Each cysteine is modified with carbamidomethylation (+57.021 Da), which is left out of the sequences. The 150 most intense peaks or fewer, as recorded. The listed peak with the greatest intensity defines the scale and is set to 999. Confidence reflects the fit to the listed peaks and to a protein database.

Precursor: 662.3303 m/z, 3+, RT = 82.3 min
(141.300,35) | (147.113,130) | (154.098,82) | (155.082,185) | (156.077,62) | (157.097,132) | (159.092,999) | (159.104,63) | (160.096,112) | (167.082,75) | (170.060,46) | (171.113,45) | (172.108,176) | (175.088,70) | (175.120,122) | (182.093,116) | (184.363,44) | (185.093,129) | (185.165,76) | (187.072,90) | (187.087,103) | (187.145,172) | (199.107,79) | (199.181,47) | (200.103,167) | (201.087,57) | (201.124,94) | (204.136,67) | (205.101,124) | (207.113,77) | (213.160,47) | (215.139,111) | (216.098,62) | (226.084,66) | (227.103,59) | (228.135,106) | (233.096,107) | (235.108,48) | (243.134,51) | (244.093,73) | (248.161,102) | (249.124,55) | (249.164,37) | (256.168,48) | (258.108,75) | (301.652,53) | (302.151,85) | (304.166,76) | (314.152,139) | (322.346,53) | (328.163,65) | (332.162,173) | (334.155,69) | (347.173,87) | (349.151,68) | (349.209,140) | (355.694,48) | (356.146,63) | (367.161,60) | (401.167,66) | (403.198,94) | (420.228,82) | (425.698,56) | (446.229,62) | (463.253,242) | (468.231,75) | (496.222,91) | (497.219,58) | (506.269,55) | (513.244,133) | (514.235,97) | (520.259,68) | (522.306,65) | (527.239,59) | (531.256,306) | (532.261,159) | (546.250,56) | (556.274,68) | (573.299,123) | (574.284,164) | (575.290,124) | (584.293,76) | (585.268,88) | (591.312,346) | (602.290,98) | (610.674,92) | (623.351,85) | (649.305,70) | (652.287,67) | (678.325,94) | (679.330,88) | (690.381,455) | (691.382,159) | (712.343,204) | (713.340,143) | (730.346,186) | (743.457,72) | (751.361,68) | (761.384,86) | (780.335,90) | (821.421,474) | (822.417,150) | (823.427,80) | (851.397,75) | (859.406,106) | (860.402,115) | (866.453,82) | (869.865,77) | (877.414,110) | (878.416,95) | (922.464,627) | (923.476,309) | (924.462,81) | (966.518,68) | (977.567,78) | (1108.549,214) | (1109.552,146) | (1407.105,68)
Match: QAPSFAQFWTMVQNTTK
Probability correct: 90%
Next best: none close
Modifications: none
Elemental formula: C90H133N23O26S
Error: +9.0 ppm
Backbone bonds with an ion: 13 of 16
Order not fixed by the main ion series: Q1-A2, P3-F5
Peak assignments:
ion	m/z
y1	147.11
y2	248.16
y3	349.21
y4	463.25
y5	591.31
y6	690.38
y7	821.42
y8	922.46
y9	1108.55
b2	200.10
b5	531.26
b6	602.29
b7	730.35
b8	877.41
y4-NH3	446.23
y5-H2O	573.30
y5-NH3	574.28
b2-H2O	182.09
b4-NH3	367.16
b5-H2O	513.24
b5-NH3	514.24
b6-H2O	584.29
b6-NH3	585.27
b7-H2O	712.34
b8-H2O	859.41
b8-NH3	860.40
a2	172.11
int PS-CO	157.10
int PS-H2O	167.08
int PS	185.09
int TM-CO	205.10
int SF-CO	207.11
int NT	216.10
int VQ	228.14
int TM	233.10
int SF	235.11
int PSF-H2O	314.15
int PSF	332.16
int FW	334.16
int FAQ	347.17
int APSF	403.20
int PSFAQF	678.33
immonium W	159.09
immonium W isotope	160.10
y2 isotope	249.16
b5 isotope	532.26
y5-NH3 isotope	575.29
y6 isotope	691.38
y7 isotope	822.42
y7 2nd isotope	823.43
b8 isotope	878.42
y9 isotope	1109.55

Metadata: Digestion: trypsin. Fragmented by HCD.